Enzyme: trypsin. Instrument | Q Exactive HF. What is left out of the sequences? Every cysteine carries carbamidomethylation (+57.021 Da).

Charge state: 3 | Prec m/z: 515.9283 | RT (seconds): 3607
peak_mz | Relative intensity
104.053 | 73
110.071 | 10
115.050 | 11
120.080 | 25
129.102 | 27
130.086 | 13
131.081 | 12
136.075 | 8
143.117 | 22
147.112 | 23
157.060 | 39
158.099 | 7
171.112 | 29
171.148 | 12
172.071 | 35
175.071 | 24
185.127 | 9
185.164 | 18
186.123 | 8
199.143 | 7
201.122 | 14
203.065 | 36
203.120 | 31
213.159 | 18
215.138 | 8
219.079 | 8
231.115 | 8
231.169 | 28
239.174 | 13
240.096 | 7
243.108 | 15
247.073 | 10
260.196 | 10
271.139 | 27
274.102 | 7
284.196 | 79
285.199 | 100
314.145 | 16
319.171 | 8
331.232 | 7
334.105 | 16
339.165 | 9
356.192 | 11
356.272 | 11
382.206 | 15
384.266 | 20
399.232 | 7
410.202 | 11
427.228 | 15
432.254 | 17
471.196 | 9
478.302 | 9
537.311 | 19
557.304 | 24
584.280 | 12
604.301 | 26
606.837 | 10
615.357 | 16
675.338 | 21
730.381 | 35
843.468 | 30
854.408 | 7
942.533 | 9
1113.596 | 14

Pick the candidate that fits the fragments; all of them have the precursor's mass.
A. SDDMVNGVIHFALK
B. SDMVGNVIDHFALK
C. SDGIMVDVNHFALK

The answer is SDMVGNVIDHFALK, option B. Count the b and y ions that match: 6 for A, 13 for B and 6 for C.

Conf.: 99%
Annotation:
imm. M 104.053
imm. H 110.071
imm. F 120.080
y_1-H2O 129.102
y_1-NH3 130.086
y_1 147.112
a_2 175.071
b_2 203.065
y_2 260.196
int. VGN 271.139
y_3 331.232
b_3 334.105
int. DHFA 471.196
y_4 478.302
y_10++ 557.304
y_11++ 606.837
y_5 615.357
y_6 730.381
y_7 843.468
y_8 942.533
y_10 1113.596